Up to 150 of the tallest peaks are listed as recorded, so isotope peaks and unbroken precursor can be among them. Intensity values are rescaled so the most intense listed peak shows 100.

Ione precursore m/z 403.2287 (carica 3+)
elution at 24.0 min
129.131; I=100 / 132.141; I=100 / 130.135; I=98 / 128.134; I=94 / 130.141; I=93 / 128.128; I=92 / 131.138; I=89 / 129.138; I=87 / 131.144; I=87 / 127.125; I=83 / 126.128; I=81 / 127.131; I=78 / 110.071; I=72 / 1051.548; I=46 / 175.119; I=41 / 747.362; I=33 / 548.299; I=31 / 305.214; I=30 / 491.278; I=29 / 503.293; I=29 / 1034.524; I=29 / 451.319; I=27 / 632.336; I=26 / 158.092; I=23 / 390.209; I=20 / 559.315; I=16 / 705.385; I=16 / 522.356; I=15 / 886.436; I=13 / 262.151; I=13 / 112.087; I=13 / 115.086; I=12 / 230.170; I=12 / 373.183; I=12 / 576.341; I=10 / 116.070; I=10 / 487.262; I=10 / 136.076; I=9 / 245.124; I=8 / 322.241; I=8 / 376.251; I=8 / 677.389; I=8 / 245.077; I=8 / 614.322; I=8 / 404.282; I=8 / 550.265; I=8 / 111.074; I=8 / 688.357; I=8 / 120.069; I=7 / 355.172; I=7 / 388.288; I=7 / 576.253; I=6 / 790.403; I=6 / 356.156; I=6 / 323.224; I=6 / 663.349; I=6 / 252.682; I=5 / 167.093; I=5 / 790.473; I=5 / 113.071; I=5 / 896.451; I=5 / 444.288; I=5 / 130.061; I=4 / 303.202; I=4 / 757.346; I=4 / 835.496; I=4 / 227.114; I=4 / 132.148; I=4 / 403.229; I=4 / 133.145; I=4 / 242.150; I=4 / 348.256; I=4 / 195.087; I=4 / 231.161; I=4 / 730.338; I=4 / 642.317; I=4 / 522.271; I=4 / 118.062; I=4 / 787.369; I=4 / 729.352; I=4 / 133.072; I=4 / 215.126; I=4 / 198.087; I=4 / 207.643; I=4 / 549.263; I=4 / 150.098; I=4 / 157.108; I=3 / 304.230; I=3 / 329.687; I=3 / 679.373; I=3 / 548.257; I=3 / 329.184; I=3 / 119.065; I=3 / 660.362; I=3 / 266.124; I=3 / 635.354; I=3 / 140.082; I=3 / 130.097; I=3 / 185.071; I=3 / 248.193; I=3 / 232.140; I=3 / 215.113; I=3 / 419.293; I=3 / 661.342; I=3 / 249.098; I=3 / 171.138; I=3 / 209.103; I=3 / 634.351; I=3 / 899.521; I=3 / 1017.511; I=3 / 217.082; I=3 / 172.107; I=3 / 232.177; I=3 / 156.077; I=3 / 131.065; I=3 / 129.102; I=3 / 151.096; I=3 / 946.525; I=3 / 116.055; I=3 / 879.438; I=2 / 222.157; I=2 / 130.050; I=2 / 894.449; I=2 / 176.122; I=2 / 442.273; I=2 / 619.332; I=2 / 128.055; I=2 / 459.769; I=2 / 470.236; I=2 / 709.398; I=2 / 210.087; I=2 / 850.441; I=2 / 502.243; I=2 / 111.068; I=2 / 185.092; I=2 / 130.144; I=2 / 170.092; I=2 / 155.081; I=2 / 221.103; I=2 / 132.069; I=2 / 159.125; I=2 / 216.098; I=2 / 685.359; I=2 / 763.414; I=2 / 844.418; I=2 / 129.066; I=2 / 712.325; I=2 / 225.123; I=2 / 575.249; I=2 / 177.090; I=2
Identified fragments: 175.119 (y1 +R), 262.151 (y2 +S), 390.209 (y3 +Q), 503.293 (y4 +L), 632.336 (y5 +E), 747.362 (y6 +D), 231.161 (b1++ +(tmtpro)-R), 576.341 (b2 +D), 705.385 (b3 +E), 946.525 (b5 +LQ), 157.108 (y1-H2O), 158.092 (y1-NH3), 245.124 (y2-NH3), 373.183 (y3-NH3), 614.322 (y5-H2O), 729.352 (y6-H2O), 730.338 (y6-NH3), 559.315 (b2-NH3), 688.357 (b3-NH3), 677.389 (a3), 403.229 (p+++), 329.184 (internal LQS), 112.087 (immonium R-NH3), 305.214 (cleaved tag), 126.128 (reporter), 127.125 (reporter), 127.131 (reporter), 128.128 (reporter), 128.134 (reporter), 129.131 (reporter), 129.138 (reporter), 130.135 (reporter), 130.141 (reporter), 130.144 (reporter), 131.138 (reporter), 131.144 (reporter), 132.141 (reporter), 132.148 (reporter), 133.145 (reporter), 176.122 (y1 iso1)
Candidate: (tmtpro)-RDELQSR
Reliability: almost certain, 99%
Chemical formula: C43[13C]7H87N15[15N]2O17
Calculated monoisotopic mass: 1206.6641 Da
Error: +0.1 ppm
Share of listed intensity explained: 68%
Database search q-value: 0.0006
From protein: TBC1 domain family member 4 (Tbc1d4, Q8BYJ6)
Location: 876-882
Measured neutral mass: 1206.664 Da
Order taken from the database: none

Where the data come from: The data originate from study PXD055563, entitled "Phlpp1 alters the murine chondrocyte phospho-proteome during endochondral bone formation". Species sampled: Mus musculus. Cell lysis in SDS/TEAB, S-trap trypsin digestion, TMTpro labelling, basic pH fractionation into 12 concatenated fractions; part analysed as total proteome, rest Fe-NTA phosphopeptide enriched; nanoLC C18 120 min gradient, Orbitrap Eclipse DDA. Conditions of this sample: material: chondrocytes; extract: total protein (unenriched); fraction: 01. Proteins were subjected to digestion with trypsin.